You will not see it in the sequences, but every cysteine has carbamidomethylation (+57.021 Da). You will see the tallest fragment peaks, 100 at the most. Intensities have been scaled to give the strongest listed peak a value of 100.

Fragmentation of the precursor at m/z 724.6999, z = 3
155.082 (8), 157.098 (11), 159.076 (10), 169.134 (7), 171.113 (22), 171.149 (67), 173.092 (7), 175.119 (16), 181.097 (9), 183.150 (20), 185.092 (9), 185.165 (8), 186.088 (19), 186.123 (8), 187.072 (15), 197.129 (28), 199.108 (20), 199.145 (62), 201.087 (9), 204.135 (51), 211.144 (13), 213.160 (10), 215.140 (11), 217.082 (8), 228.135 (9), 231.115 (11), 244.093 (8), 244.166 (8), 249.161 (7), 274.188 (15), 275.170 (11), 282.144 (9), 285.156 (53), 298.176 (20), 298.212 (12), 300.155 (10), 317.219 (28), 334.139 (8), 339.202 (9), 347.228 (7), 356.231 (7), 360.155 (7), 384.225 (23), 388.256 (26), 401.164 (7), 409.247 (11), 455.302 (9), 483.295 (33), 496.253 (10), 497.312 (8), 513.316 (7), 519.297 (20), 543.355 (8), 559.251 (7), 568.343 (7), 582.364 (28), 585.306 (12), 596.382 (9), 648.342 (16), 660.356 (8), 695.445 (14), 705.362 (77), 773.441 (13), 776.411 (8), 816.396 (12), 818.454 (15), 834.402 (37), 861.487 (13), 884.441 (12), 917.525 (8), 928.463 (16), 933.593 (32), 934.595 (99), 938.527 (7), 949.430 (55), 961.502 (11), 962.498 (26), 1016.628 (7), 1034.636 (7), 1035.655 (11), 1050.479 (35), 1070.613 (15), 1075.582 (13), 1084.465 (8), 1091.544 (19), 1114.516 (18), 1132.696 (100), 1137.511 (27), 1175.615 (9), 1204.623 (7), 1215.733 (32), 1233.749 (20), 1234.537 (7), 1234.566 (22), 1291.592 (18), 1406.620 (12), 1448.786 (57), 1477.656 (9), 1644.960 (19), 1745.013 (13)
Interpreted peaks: 204.14 (y2), 317.22 (y3), 388.26 (y4), 519.30 (y5), 648.34 (y6), 705.36 (y7), 834.40 (y8), 949.43 (y9), 1050.48 (y10), 1137.51 (y11), 1234.57 (y12), 1291.59 (y13), 1406.62 (y14), 1477.66 (y15), 199.15 (b2), 298.21 (b3), 483.30 (b5), 582.36 (b6), 695.45 (b7), 938.53 (b10), 186.12 (y2-H2O), 816.40 (y8-H2O), 171.15 (a2), 244.09 (ADG internal), 285.16 (VGQ internal), 300.16 (LAD internal), 384.23 (VVGQ internal), 401.16 (PSTD internal)
Proposed peptide: VVVGQVLADGPSTDEGEMALGK
Conf.: very strong, 99%
Modified residues: none | Monoisotopic mass: 2171.0780 Da | Share of listed intensity explained: 41% | Bond coverage: 18 of 21 | Source protein: DNA-directed RNA polymerase subunit beta (rpoB, A0ABY3Z409) | Protein positions: 682-703

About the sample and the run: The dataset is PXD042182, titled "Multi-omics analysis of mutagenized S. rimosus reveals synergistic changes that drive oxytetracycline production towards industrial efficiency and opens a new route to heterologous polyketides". Sample from Streptomyces rimosus subsp. rimosus. Experimental condition: material: cells. Proteolysis was carried out with trypsin. Spectra from Q Exactive HF. Processing: isotope clusters collapsed and converted to charge 1; other peaks left as measured.